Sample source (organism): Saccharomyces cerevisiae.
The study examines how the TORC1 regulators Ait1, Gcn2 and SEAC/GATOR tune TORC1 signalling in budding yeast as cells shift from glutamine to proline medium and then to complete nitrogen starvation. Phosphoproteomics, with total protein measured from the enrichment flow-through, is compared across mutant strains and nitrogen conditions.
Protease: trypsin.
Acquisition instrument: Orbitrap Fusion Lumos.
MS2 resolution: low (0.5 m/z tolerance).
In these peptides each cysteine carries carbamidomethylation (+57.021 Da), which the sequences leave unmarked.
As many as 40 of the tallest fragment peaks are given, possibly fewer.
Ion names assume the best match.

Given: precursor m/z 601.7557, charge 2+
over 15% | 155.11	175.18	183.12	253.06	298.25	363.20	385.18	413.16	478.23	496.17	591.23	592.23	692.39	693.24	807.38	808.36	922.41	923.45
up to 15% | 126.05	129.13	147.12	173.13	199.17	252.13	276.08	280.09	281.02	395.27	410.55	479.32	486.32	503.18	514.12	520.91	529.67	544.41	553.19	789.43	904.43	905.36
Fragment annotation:
y1 +R 175.18
y2 +T 276.08
y3 +S 363.20
y4 +D 478.23
y5 +I 591.23
y6 +T 692.39
y7 +D 807.38
y8 +D 922.41
y8-H2O 904.43
b2-H3PO4 183.12
b3-H3PO4 298.25
b4-H3PO4 413.16
b5-H3PO4 514.12
a2 253.06
y4 M+1 479.32
y5 M+1 592.23
y6 M+1 693.24
y7 M+1 808.36
y8 M+1 923.45
Putative IDs:
- S(ph)IDDTIDSTR, probability 0.99
Formula: C44H76N13O24P
Error: +8.7 ppm
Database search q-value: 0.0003
From protein: Spindle pole body component 110 (SPC110, P32380)
Location: 60-69
Organism: Saccharomyces cerevisiae
Neutral mass: 1201.497 Da